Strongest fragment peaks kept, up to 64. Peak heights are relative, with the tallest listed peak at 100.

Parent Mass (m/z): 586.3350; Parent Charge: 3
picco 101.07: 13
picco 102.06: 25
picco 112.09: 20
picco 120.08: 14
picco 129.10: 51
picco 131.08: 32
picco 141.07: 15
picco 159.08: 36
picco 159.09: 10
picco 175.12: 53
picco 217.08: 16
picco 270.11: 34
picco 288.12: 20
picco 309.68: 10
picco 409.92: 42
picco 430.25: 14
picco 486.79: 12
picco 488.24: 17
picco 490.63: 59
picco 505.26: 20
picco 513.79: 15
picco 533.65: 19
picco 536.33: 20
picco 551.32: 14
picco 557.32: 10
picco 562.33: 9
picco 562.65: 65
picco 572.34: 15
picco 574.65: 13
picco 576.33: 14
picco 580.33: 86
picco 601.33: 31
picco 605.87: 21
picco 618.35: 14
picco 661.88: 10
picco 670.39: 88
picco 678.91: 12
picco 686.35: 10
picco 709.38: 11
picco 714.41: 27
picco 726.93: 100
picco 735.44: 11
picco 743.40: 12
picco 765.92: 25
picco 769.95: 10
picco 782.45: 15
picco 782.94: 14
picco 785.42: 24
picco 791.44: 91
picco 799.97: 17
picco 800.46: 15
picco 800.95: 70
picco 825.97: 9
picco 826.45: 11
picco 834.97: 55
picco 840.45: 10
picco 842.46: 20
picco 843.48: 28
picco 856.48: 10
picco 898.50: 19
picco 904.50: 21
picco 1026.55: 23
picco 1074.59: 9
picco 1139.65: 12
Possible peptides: {"ASEIERVIQILC(pam)RR": "favoured, 75%"}
Identified fragments: y11-NH3^2+ (726.93), y12-NH3^2+ (791.44), y10-NH3^2+ (670.39), p-H2O^3+ (580.33), y13^3+ (562.65), y11^3+ (490.63), y13-NH3^2+ (834.97), y1 (175.12), b2 (159.08), b3-H2O (270.11), a2 (131.08), y4-NH3 (601.33), y13^2+ (843.48), y5-NH3 (714.41), immonium E (102.06), b7 (785.42), b9 (1026.55), y9-NH3^2+ (605.87), y8^2+ (536.33), y6-NH3 (842.46), b3 (288.12), y3 (505.26), immonium R-NH3 (112.09), b8 (898.50), y12^3+ (533.65), y12^2+ (799.97), y3-NH3 (488.24), SE internal (217.08), b2-H2O (141.07), b9^2+ (513.79), b13-H2O^2+ (782.94), y4 (618.35), y6^2+ (430.25), immonium Q (101.07), y7^2+ (486.79), y10^2+ (678.91), b10 (1139.65), y11^2+ (735.44), y4^2+ (309.68), b6 (686.35)

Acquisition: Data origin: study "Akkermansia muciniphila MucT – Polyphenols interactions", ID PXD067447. The origin of the sample is Akkermansia muciniphila ATCC BAA-835. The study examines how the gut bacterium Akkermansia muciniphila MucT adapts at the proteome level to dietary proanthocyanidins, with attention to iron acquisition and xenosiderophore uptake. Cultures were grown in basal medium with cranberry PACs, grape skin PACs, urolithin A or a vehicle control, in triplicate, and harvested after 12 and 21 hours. The digestion used trypsin. MS instrument: Orbitrap Exploris 480 | fragmentation: HCD.